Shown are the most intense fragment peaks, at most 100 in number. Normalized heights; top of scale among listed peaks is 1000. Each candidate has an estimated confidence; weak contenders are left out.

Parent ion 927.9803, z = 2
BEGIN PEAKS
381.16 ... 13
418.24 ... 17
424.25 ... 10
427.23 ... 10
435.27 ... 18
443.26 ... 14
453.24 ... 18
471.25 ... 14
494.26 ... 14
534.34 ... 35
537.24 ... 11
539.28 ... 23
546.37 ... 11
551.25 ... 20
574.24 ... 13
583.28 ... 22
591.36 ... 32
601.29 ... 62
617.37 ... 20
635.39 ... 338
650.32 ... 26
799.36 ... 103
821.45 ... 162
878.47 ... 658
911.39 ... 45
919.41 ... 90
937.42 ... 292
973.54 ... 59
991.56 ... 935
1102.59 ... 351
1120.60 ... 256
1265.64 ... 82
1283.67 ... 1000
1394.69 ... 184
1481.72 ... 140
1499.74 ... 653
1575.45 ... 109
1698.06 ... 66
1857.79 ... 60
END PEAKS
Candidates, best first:
- VGAGASEYELGGETVLFR (confidence 90%)
Modifications: none
Molecular formula: C82H127N21O28
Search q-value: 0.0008
Source protein: Bifunctional carbon monoxide dehydrogenase/acetyl-CoA synthase, delta subunit (CD630_07260, Q189S0)
Order not shown by the fragments: V1-A5, S6-E7, G12-E13, L16-R18
Matched peaks: y3-NH3+ (418.24); y3+ (435.27); y4+ (534.34); y5-H2O+ (617.37); y5+ (635.39); y7+ (821.45); y8+ (878.47); y9-H2O+ (973.54); y9+ (991.56); y10-H2O+ (1102.59); y10+ (1120.60); y11-H2O+ (1265.64); y11+ (1283.67); y12-H2O+ (1394.69); y13-H2O+ (1481.72); y13+ (1499.74)

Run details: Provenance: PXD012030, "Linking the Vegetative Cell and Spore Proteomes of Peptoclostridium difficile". Derived from Clostridioides difficile 630. The study compares the proteomes of Peptoclostridium difficile vegetative cells and spores. 15N-labelled vegetative cells are mixed with unlabelled spores for relative quantification of proteins shared or specific to each cell form. Recorded for this sample: strain: 630; method: 15N metabolic labelling; ZIC-HILIC fractionation; nanoLC FT-ICR MS/MS. Digest: trypsin.